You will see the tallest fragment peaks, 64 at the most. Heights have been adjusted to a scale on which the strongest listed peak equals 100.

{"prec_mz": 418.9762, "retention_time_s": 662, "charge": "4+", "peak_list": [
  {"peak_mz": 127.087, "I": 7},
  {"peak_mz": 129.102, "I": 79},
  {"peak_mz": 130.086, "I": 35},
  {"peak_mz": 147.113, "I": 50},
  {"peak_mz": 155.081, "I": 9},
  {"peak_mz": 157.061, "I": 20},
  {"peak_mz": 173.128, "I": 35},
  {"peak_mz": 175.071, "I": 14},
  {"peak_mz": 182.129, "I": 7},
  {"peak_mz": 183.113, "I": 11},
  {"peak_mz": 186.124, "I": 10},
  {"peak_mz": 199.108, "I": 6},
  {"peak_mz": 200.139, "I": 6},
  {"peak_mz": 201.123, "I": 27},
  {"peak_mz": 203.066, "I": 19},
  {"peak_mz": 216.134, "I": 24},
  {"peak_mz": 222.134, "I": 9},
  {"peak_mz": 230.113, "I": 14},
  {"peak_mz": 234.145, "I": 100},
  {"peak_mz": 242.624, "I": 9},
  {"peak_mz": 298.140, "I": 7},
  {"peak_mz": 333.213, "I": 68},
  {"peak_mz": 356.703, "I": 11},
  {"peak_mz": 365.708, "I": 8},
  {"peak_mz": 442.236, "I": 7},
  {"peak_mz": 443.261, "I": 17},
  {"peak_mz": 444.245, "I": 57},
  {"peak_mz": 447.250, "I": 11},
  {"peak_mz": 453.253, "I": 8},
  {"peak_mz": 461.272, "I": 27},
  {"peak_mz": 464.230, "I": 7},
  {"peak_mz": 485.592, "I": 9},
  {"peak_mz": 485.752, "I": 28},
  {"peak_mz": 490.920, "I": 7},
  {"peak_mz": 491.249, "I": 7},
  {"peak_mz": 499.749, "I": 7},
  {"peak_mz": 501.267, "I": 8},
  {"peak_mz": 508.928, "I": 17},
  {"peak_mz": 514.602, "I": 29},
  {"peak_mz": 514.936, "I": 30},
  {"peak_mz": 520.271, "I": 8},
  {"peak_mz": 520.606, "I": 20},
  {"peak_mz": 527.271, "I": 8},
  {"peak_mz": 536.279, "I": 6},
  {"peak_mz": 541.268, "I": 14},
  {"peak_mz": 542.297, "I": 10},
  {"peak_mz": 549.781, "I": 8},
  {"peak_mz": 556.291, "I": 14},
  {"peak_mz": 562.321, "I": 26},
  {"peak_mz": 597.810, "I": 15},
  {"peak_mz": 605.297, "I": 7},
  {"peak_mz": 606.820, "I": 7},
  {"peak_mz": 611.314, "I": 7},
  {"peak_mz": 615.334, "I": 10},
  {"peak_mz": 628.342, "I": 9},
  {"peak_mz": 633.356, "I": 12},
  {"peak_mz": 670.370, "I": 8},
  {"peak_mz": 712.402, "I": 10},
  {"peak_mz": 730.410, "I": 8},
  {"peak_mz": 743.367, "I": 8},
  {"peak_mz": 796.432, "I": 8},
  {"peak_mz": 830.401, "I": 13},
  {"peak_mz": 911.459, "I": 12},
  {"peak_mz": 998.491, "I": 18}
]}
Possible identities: {"ISDGKKQEGPATQVSK": "almost certain, 99%"}
Elemental formula: C70H121N21O26
Intensity explained: 70%
Bonds covered: 11 of 15
From protein: Treacle protein (TCOF1, Q13428)
Measured neutral mass: 1671.876 Da
Order not fixed by the main ion series: G4-K5, K6-G9
Matched peaks: 127.087 [GP-CO internal] | 129.102 [y(1)-H2O] | 130.086 [y(1)-NH3] | 147.113 [y(1)] | 155.081 [GP internal] | 173.128 [a(2)] | 175.071 [SD-CO internal] | 183.113 [b(2)-H2O] | 186.124 [GK internal] | 201.123 [b(2)] | 203.066 [SD internal] | 216.134 [y(2)-H2O] | 222.134 [y(4)-H2O^2+] | 230.113 [TQ internal] | 234.145 [y(2)] | 242.624 [b(5)-NH3^2+] | 298.140 [b(3)-H2O] | 333.213 [y(3)] | 356.703 [y(7)-H2O^2+] | 365.708 [y(7)^2+] | 443.261 [y(4)-H2O] | 444.245 [y(4)-NH3] | 453.253 [y(13)^3+] | 461.272 [y(4)] | 501.267 [b(5)] | 520.606 [y(15)^3+] | 556.291 [b(11)^2+] | 562.321 [y(5)] | 597.810 [b(12)-H2O^2+] | 606.820 [b(12)^2+] | 633.356 [y(6)] | 670.370 [y(13)-H2O^2+] | 712.402 [y(7)-H2O] | 730.410 [y(7)]

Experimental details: Species: Homo sapiens. The proteins had been digested by trypsin. Fragmentation was carried out by HCD.